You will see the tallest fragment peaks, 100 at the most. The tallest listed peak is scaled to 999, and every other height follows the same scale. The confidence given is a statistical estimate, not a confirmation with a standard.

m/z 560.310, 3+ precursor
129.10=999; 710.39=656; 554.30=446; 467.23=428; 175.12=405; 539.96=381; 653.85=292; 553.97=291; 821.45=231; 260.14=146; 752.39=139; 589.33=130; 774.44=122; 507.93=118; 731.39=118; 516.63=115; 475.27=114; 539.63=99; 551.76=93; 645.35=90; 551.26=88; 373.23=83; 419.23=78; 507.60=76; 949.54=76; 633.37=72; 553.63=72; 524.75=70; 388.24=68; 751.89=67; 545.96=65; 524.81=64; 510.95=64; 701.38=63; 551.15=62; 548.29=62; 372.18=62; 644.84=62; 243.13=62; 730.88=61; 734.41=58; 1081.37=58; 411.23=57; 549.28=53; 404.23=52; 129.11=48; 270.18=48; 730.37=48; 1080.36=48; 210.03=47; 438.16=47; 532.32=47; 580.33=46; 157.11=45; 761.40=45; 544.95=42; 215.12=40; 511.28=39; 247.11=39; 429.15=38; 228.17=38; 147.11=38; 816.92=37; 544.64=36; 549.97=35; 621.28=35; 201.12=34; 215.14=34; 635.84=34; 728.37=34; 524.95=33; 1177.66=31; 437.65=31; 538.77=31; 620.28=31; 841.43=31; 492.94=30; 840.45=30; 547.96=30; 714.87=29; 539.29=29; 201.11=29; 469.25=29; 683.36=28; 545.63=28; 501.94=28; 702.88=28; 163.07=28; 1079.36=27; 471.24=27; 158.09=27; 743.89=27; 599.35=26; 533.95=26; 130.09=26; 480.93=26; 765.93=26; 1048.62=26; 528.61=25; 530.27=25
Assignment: MKIEEVKSTTKTQR (confidence 0.99)
Formula: C70H127N21O24S | Calculated monoisotopic mass: 1677.9084 Da | Matched intensity: 42% | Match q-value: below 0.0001 | Measured neutral mass: 1677.908 Da
Annotation:
mz,ion
710.39,y_12 2+
554.30,p-H2O 3+
175.12,y_1
653.85,y_11 2+
821.45,y_7
260.14,b_2
589.33,y_10 2+
774.44,y_13 2+
516.63,y_13 3+
475.27,y_8 2+
645.35,y_11-NH3 2+
373.23,b_3
949.54,y_8
633.37,y_5
524.81,y_9 2+
701.38,y_12-H2O 2+
372.18,IEE internal
644.84,y_11-H2O 2+
734.41,y_6
411.23,y_7 2+
404.23,y_3
129.11,Imm-R
730.37,b_6
532.32,y_4
580.33,y_10-H2O 2+
157.11,y_1-H2O
1177.66,y_10
471.24,IEEV internal
158.09,y_1-NH3
743.89,b_13-H2O 2+
765.93,y_13-NH3 2+
1048.62,y_9

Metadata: Organisms in this study: Homo sapiens and Mus musculus. Proteolysis was carried out with trypsin. Tandem mass spectra were obtained on Q Exactive.